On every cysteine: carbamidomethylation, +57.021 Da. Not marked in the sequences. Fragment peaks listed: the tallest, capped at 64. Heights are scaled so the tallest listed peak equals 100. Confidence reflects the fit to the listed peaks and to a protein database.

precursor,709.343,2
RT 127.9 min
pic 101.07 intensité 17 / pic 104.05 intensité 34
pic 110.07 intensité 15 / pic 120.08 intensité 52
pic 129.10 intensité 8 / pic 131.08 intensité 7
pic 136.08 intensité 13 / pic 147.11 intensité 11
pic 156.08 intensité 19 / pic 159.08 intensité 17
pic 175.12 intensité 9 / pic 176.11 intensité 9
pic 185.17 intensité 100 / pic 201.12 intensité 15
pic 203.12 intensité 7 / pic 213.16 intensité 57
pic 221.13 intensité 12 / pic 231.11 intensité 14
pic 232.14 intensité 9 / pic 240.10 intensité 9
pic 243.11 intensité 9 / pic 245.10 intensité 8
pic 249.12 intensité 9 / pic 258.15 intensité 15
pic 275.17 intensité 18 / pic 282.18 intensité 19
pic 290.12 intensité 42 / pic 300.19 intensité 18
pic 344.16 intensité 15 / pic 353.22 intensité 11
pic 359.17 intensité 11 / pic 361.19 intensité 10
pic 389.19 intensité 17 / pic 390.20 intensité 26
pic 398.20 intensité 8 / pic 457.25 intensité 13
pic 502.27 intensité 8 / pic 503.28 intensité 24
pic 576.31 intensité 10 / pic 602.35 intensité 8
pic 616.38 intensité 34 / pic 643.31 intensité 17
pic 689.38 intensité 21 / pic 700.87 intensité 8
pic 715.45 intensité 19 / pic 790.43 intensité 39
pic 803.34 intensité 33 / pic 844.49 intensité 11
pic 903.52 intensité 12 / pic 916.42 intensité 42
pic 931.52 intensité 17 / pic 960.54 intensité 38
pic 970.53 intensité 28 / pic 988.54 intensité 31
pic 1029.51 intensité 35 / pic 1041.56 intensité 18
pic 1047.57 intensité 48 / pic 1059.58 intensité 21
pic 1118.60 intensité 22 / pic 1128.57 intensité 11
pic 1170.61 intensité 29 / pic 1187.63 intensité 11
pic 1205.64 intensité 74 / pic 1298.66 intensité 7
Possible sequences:
#1 TGMVLLCGEITSH (confidence 99%)
Monoisotopic mass: 1416.6741 Da | Explained intensity: 25% | Backbone bonds with an ion: 10 of 12 | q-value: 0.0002 | Termini: one end was not made by the enzyme | Order not fixed by the main ion series: T1-G2, G8-E9
Interpreted peaks:
| m/z | ion |
|---|---|
| 156.08 | y1+ |
| 243.11 | y2+ |
| 344.16 | y3+ |
| 457.25 | y4+ |
| 643.31 | y6+ |
| 803.34 | y7+ |
| 916.42 | y8+ |
| 1029.51 | y9+ |
| 1128.57 | y10+ |
| 159.08 | b2+ |
| 290.12 | b3+ |
| 389.19 | b4+ |
| 502.27 | b5+ |
| 131.08 | a2+ |
| 361.19 | a4+ |
| 104.05 | M immonium |
| 110.07 | H immonium |

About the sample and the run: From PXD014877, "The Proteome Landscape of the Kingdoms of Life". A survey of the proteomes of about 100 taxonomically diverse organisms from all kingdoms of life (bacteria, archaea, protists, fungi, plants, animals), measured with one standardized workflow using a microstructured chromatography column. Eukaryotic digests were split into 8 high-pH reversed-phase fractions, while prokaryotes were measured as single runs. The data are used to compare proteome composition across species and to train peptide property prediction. Sample details: organism: Gallus gallus; fraction: high-pH fraction 7. Digest: trypsin. Instrument: Q Exactive (fragmentation by HCD).